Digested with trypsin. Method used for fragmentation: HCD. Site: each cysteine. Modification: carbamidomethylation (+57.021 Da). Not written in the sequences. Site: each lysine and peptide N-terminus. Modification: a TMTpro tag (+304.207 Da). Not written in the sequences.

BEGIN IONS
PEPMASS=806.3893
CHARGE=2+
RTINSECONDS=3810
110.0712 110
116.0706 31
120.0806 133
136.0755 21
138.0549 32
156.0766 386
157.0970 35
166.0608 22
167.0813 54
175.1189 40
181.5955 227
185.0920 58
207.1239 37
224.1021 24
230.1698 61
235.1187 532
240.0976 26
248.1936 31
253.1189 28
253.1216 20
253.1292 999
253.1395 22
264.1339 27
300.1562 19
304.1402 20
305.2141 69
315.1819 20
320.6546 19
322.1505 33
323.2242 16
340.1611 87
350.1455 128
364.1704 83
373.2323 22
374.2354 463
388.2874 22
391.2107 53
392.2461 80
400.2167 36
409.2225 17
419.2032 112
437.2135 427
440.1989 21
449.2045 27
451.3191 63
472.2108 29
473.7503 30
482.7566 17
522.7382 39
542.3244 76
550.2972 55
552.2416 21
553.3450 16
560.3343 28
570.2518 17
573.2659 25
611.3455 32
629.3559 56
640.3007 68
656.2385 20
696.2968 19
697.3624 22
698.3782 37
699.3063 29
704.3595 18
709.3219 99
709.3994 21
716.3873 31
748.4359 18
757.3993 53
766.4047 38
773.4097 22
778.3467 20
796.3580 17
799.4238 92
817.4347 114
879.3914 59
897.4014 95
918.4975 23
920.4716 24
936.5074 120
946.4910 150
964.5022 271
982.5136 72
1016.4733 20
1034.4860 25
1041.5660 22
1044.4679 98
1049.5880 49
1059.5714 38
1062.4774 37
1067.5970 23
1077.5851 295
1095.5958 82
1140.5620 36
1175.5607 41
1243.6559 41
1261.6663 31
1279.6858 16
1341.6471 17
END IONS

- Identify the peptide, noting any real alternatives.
    S(ph)PASSTFLPSPH (99%)

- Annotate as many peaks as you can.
  110.0712,immonium H
120.0806,immonium F
156.0766,y1
157.0970,int(PS-CO)
167.0813,int(PS-H2O)
185.0920,int(PS)
235.1187,y2-H2O
253.1292,y2
305.2141,intact tag
322.1505,y3-H2O
340.1611,y3
419.2032,y4-H2O
437.2135,y4
472.2108,b1
542.3244,b3-H3PO4
550.2972,y5
629.3559,b4-H3PO4
640.3007,b3
697.3624,y6
709.3219,b4-H2O
716.3873,b5-H3PO4
757.3993,precursor-H3PO4^2
796.3580,b5-H2O
817.4347,b6-H3PO4
897.4014,b6-H2O
964.5022,b7-H3PO4
1034.4860,a7
1044.4679,b7-H2O
1062.4774,b7
1077.5851,b8-H3PO4
1140.5620,y11
1175.5607,b8
1261.6663,b10-H3PO4
1341.6471,b10-H2O

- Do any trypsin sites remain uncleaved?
  None.